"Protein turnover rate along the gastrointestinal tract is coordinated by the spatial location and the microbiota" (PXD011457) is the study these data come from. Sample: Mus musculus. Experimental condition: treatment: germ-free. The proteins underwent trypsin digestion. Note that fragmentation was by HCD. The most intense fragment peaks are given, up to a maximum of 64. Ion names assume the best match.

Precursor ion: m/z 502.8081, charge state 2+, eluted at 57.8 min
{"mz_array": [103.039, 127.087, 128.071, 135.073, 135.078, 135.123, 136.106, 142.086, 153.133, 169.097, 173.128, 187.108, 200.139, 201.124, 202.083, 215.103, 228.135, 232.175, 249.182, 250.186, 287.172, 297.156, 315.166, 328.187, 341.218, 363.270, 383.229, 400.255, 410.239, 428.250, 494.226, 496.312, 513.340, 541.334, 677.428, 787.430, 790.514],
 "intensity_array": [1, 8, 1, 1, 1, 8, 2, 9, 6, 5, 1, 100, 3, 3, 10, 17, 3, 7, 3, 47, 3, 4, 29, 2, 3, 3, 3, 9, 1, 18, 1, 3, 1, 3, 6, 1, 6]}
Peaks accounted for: 187.108 a2, 250.186 y2, 315.166 internal-LSN, 428.250 internal-LSNL, 215.103 b2, 202.083 internal-SN, 135.123 y1-18, 232.175 y2-18, 677.428 y6, 790.514 y7, 153.133 y1, 297.156 internal-LSN-18, 228.135 internal-NL, 363.270 y3, 200.139 internal-NL-28, 341.218 internal-NLI, 201.124 internal-LS, 328.187 b3, 136.106 y1-17, 173.128 internal-LS-28
Ranked matches:
1) DVLSNLIPK[Label:13C(6)] [near certain]
Elemental formula: C39[13C]6H79N11O14
Calculated monoisotopic mass: 1003.6009 Da
Protein: Citrate synthase, mitochondrial (Cs, Q9CZU6)
Protein positions: 35-43
Precursor neutral mass: 1003.602 Da